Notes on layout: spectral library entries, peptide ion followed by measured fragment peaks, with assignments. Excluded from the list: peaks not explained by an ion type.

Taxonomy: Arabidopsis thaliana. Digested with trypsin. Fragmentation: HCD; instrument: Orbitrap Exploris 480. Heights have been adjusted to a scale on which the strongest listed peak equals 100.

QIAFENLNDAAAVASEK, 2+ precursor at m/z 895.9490
120.081  100 <F immonium> | 129.102  64 <y1-H2O> |
130.086  27 <y1-NH3> | 143.117  15 <int. AV-CO> |
147.113  59 <y1> | 171.112  23 <int. AV> |
214.155  84 <a2> | 242.149  36 <b2> |
296.159  14 <b3-NH3> | 313.187  27 <b3> |
363.185  22 <y3> | 434.221  38 <y4> |
604.329  25 <y6> | 675.366  22 <y7> |
746.396  26 <y8> | 886.935  34 <parent-H2O^2> |
975.469  40 <y10> | 1202.589  33 <y12> |
1314.607  23 <y13-NH3> | 1331.645  26 <y13> |
1478.717  30 <y14> | 1549.744  21 <y15>
Confidence in the match: 99%